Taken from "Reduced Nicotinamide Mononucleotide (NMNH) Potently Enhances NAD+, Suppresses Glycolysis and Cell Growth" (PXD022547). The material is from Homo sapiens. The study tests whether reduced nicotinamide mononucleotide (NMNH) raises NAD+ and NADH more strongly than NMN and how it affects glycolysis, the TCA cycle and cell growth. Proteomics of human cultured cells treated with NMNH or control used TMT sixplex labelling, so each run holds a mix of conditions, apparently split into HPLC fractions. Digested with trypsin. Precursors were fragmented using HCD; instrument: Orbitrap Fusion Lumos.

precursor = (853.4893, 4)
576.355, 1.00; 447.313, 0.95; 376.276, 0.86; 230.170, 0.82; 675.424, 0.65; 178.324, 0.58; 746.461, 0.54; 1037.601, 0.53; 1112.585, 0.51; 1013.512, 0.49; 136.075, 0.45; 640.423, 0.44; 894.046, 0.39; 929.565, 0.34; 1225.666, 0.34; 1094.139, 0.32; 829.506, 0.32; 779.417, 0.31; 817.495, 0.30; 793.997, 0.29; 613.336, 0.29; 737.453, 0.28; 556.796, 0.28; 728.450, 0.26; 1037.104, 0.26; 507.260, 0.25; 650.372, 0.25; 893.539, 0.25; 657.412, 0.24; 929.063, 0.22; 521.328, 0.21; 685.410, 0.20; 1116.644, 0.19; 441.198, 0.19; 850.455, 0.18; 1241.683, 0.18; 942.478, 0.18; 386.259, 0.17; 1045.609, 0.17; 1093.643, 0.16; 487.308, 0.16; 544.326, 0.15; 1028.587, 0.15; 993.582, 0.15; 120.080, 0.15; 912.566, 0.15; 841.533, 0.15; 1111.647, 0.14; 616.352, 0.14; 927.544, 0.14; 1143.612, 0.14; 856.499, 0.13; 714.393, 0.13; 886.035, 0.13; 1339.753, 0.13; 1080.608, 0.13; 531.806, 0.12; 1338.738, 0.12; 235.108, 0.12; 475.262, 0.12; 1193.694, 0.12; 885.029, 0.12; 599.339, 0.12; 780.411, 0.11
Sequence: YK[TMT6plex]EEYAVLISEAQAIK[TMT6plex]ADLAAVEAK[TMT6plex]
Probability correct: 0.99
Modifications: a TMT 6/10/11-plex tag on K2, a TMT 6/10/11-plex tag on K16 and a TMT 6/10/11-plex tag on K25
Precursor error: -1.1 ppm
Cleavages seen: 21 of 24
From protein: Cytoplasmic dynein 1 heavy chain 1 (DYNC1H1, Q14204)
Residues: 3447-3471
Taxon: Homo sapiens
Neutral mass: 3409.928 Da
Peak identities:
576.355, 1.00 y3; 447.313, 0.95 y2; 376.276, 0.86 y1; 230.170, 0.82 whole tag; 675.424, 0.65 y4; 178.324, 0.58 unassigned; 746.461, 0.54 y5; 1037.601, 0.53 y16^2+ iso1; 1112.585, 0.51 b7; 1013.512, 0.49 b6; 136.075, 0.45 imm Y; 640.423, 0.44 unassigned; 894.046, 0.39 y13^2+ iso1; 929.565, 0.34 y14^2+ iso1; 1225.666, 0.34 b8; 1094.139, 0.32 y17^2+ iso1; 829.506, 0.32 unassigned; 779.417, 0.31 b4; 817.495, 0.30 y6; 793.997, 0.29 y11^2+; 613.336, 0.29 b8^2+; 737.453, 0.28 y10^2+; 556.796, 0.28 b7^2+; 728.450, 0.26 y5-H2O; 1037.104, 0.26 y16^2+; 507.260, 0.25 b6^2+; 650.372, 0.25 b3; 893.539, 0.25 y13^2+; 657.412, 0.24 y4-H2O; 929.063, 0.22 y14^2+; 521.328, 0.21 b2; 685.410, 0.20 unassigned; 1116.644, 0.19 y9; 441.198, 0.19 unassigned; 850.455, 0.18 unassigned; 1241.683, 0.18 unassigned; 942.478, 0.18 b5; 386.259, 0.17 unassigned; 1045.609, 0.17 y8; 1093.643, 0.16 y17^2+; 487.308, 0.16 internal K[TMT6plex]E; 544.326, 0.15 internal K[TMT6plex]AD; 1028.587, 0.15 y8-NH3; 993.582, 0.15 y15^2+; 120.080, 0.15 unassigned; 912.566, 0.15 y7-H2O; 841.533, 0.15 unassigned; 1111.647, 0.14 unassigned; 616.352, 0.14 internal K[TMT6plex]EE; 927.544, 0.14 unassigned; 1143.612, 0.14 unassigned; 856.499, 0.13 unassigned; 714.393, 0.13 unassigned; 886.035, 0.13 unassigned; 1339.753, 0.13 b9 iso1; 1080.608, 0.13 unassigned; 531.806, 0.12 unassigned; 1338.738, 0.12 b9; 235.108, 0.12 internal YA; 475.262, 0.12 unassigned; 1193.694, 0.12 unassigned; 885.029, 0.12 y13-NH3^2+; 599.339, 0.12 unassigned; 780.411, 0.11 unassigned